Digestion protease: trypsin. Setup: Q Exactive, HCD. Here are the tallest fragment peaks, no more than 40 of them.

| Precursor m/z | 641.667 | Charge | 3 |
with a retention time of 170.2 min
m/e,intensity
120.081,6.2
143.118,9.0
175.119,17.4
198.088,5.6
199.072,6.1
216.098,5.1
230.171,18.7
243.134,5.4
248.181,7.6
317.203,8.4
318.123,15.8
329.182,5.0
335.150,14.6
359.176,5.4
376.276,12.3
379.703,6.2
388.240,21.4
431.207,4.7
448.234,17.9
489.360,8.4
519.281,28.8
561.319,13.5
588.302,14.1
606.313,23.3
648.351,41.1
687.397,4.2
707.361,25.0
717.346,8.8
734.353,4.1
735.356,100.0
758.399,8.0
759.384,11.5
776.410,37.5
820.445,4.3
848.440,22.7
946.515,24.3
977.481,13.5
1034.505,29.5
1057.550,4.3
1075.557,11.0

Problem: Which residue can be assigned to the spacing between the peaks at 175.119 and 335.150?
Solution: The interval measures 160.031 and matches cysteine (C) with carbamidomethylation, residue mass 160.031.

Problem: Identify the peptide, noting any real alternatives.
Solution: [TMT6plex]-SAMSEIEGIQSLIC[Carbamidomethyl]R 99%

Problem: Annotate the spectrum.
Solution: 175.12 y1 | 198.09 QS-18 internal | 216.10 QS internal | 230.17 whole tag | 243.13 EI internal | 317.20 b1 | 318.12 y2-17 | 329.18 IQS internal | 335.15 y2 | 379.70 y6-18^2 | 388.24 b2 | 431.21 y3-17 | 448.23 y3 | 519.28 b3 | 561.32 y4 | 588.30 b4-18 | 606.31 b4 | 648.35 y5 | 707.36 a5 | 717.35 b5-18 | 735.36 b5 | 758.40 y6-18 | 759.38 y6-17 | 776.41 y6 | 820.45 a6 | 848.44 b6 | 946.52 y8 | 977.48 b7 | 1034.51 b8 | 1057.55 y9-18 | 1075.56 y9

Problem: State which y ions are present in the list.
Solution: y1, y2, y3, y4, y5, y6, y8 and y9.

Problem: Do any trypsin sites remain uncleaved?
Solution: There are none.